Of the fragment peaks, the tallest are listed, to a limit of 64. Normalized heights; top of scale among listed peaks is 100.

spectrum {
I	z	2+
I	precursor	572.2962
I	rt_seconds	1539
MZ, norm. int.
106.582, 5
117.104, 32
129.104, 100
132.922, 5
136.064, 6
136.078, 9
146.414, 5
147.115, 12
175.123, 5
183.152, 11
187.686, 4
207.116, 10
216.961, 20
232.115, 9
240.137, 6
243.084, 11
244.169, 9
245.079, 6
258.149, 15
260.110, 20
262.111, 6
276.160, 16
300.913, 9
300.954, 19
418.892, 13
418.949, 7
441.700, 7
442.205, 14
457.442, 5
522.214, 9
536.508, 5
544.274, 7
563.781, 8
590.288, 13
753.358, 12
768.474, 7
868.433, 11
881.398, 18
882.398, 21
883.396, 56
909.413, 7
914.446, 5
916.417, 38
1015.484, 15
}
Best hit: KVYYGAADEK (0.99)
Modifications: none
Calculated monoisotopic mass: 1142.5608 Da
Mass error: +14.9 ppm
Backbone bonds with an ion: 6 of 9
From protein: tRNA-specific adenosine deaminase (tadA, A0A1D2KF45)
Residues: 97-106
Species: Brochothrix thermosphacta
Measured neutral mass: 1142.578 Da
Order not shown by the fragments: G5-D8
Peak assignments:
  147.115 y(1)
  276.160 y(2)
  590.288 y(6)
  753.358 y(7)
  916.417 y(8)
  1015.484 y(9)
  868.433 b(8)
  129.104 y(1)-18
  258.149 y(2)-18
  563.781 precursor-17^2
  136.078 immonium Y

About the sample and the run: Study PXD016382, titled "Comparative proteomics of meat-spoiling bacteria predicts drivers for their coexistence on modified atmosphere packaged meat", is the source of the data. Experimental condition: material: bacterial cells; medium: meat simulation medium; time: exponential growth phase. Proteins were digested with trypsin. Data were collected with HCD fragmentation on Q Exactive HF-X.